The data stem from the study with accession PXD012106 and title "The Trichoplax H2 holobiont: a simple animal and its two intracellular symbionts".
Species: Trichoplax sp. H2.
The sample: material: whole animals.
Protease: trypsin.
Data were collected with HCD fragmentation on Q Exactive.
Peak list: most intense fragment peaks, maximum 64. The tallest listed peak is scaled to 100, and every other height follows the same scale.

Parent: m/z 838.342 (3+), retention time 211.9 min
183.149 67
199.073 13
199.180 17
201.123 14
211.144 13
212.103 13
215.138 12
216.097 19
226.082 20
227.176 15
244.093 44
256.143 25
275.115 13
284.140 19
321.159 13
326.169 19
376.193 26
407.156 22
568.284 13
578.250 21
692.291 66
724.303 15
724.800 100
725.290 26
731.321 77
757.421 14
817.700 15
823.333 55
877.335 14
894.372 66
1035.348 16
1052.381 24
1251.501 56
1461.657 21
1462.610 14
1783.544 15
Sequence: NEYSDC(cam)PWPIDGGQAMNSDSNR
Match probability: 90%
Chemical formula: C102H149N31O40S2 | Monoisotopic mass: 2512.0020 Da | Explained intensity: 65% | Bond coverage: 9 of 21 | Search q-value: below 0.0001 | Source protein: Lethal giant larvae homologue 2 domain-containing protein (TRIADDRAFT_31093, B3S8G3) | Order not shown by the fragments: N1-E2, S4-W8, P9-I10, D11-Q14, S18-D19, S20-R22
Fragment ions: 183.15 (int. PI-CO) | 211.14 (int. PI) | 216.10 (a2) | 226.08 (b2-H2O) | 244.09 (b2) | 256.14 (int. PW-CO) | 284.14 (int. PW) | 326.17 (int. PID) | 376.19 (y3) | 407.16 (b3) | 578.25 (y5) | 692.29 (y6) | 731.32 (y14²⁺) | 823.33 (y7) | 894.37 (y8) | 1035.35 (b8-NH3) | 1052.38 (b8) | 1251.50 (y12)